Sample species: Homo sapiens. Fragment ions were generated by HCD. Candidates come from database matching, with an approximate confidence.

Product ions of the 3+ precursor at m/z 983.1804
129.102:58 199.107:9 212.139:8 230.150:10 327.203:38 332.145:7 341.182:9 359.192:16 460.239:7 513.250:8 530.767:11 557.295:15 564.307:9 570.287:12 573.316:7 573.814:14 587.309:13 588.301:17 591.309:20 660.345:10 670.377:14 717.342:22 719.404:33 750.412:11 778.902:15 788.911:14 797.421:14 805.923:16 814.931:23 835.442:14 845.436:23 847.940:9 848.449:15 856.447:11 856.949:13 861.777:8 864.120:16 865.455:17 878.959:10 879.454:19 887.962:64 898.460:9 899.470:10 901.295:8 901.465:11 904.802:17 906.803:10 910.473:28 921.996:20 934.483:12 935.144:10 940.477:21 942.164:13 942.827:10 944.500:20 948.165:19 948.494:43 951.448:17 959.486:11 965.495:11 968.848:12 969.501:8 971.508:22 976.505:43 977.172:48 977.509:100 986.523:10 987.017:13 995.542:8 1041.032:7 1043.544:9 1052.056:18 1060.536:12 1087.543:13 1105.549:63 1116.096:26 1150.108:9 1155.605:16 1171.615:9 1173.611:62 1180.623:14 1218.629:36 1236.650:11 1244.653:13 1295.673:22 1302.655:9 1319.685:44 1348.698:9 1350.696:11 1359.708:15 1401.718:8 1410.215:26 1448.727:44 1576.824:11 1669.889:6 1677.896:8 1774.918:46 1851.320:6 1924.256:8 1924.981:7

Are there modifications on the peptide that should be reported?
Nope.

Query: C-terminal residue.
Serine (S).

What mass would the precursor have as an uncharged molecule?
(m/z − 1.00728) × 3 = 2946.519 Da.

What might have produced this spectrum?
KTETQEKNTLPTKETIEQEKRSEIS (very high)

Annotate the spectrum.
199.107 = int(PT); 212.139 = b2-H2O; 230.150 = b2; 327.203 = int(PTK); 332.145 = int(TET); 341.182 = b3-H2O; 359.192 = b3; 460.239 = b4; 530.767 = b9++; 557.295 = int(PTKET); 570.287 = b5-H2O; 587.309 = b10++; 588.301 = b5; 591.309 = y5; 660.345 = y11++; 670.377 = int(PTKETI); 717.342 = b6; 719.404 = y6; 750.412 = b13++; 788.911 = y13++; 805.923 = b14-H2O++; 814.931 = b14++; 845.436 = b7; 848.449 = y7; 856.447 = b15-H2O++; 856.949 = b15-NH3++; 865.455 = b15++; 878.959 = y15-H2O++; 879.454 = y15-NH3++; 887.962 = y15++; 906.803 = y23+++; 921.996 = b16++; 940.477 = y24+++; 944.500 = y16++; 959.486 = b8; 976.505 = y8; 977.172 = precursor-H2O+++; 977.509 = precursor-NH3+++; 986.523 = b17++; 987.017 = b17++ M+1; 1043.544 = y18-NH3++; 1052.056 = y18++; 1060.536 = b9; 1087.543 = y9-H2O; 1105.549 = y9; 1116.096 = y19++; 1155.605 = b10-H2O; 1171.615 = y20-H2O++; 1173.611 = b10; 1180.623 = y20++; 1218.629 = y10; 1244.653 = y21++; 1302.655 = y11-NH3; 1319.685 = y11; 1350.696 = y23-H2O++; 1359.708 = y23++; 1401.718 = y24-NH3++; 1410.215 = y24++; 1448.727 = y12; 1576.824 = y13; 1774.918 = y15